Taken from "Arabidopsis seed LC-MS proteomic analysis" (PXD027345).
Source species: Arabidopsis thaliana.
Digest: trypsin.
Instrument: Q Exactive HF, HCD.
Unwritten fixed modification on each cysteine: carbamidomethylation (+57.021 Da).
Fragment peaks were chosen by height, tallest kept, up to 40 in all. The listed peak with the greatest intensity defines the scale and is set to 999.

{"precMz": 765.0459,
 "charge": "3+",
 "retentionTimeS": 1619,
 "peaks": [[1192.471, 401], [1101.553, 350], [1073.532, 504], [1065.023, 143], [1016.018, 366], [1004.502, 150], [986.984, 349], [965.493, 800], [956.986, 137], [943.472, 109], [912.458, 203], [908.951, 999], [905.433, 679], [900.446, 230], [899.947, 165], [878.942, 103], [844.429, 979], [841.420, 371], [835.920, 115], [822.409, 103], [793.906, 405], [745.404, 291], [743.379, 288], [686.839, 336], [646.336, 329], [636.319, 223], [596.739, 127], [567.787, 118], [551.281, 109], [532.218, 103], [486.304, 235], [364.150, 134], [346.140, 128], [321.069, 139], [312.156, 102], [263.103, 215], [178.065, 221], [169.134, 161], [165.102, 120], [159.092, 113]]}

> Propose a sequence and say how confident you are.
FN[Deamidated]TLETTLTHSSGPASYGRPR (0.99)

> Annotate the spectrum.
263.10 [b(2)] | 346.14 [b(3)-H2O] | 364.15 [b(3)] | 567.79 [y(11)^2] | 636.32 [y(12)^2] | 686.84 [y(13)^2] | 743.38 [y(14)^2] | 793.91 [y(15)^2] | 835.92 [y(16)-NH3^2] | 844.43 [y(16)^2] | 899.95 [y(17)-H2O^2] | 900.45 [y(17)-NH3^2] | 908.95 [y(17)^2] | 943.47 [y(9)-NH3] | 956.99 [y(18)-NH3^2] | 965.49 [y(18)^2] | 1004.50 [b(9)-H2O] | 1016.02 [y(19)^2] | 1065.02 [y(20)-NH3^2] | 1073.53 [y(20)^2]

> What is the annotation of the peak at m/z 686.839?
Identity of m/z 686.839: y(13)^2 - the last 13 residues (THSSGPASYGRPR), charge 2+.